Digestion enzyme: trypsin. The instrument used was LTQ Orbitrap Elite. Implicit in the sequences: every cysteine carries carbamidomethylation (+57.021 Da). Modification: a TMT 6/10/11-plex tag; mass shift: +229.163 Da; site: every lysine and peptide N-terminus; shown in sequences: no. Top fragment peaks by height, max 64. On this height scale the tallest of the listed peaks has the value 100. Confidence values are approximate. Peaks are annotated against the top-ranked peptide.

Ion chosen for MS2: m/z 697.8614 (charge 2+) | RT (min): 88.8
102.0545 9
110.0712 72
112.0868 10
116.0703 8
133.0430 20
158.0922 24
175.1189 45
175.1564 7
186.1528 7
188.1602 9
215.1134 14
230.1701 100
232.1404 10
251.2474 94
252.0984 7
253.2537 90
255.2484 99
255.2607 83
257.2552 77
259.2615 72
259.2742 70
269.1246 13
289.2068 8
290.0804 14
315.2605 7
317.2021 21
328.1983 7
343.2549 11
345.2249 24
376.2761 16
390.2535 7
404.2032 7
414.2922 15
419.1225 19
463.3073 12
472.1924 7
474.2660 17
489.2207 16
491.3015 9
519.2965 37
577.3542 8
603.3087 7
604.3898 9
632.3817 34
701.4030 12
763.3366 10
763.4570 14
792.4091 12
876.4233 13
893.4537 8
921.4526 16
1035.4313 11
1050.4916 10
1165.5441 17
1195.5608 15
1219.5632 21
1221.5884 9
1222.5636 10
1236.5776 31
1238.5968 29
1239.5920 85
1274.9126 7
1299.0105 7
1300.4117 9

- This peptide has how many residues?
  Residues: 10.

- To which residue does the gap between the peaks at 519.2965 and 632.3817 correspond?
  The interval measures 113.0852 and matches leucine or isoleucine (L/I), residue mass 113.0841.

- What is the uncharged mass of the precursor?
  A neutral mass of 1393.708 Da follows from (m/z − 1.00728) × 2.

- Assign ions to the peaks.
  E immonium 102.0545, R-NH3 immonium 112.0868, C(cam) immonium 133.0430, y1-NH3 158.0922, y1 175.1189, y2-NH3 215.1134, cleaved tag 230.1701, y2 232.1404, a1 289.2068, b1 317.2021, y3-NH3 328.1983, y3 345.2249, a2 390.2535, CEE internal 419.1225, y4 474.2660, a3 491.3015, b3 519.2965, y5 603.3087, a4 604.3898, b4 632.3817, y6 763.3366, b5 792.4091, y7 876.4233, a6 893.4537, b6 921.4526, b7 1050.4916

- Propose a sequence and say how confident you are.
  STTICEELGR [confident]

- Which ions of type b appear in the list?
  b1, b3, b4, b5, b6 and b7.

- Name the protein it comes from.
  Phospholipid-transporting ATPase (MGAL_10B092255A, A0A8B6BRC8), residues 429 to 438.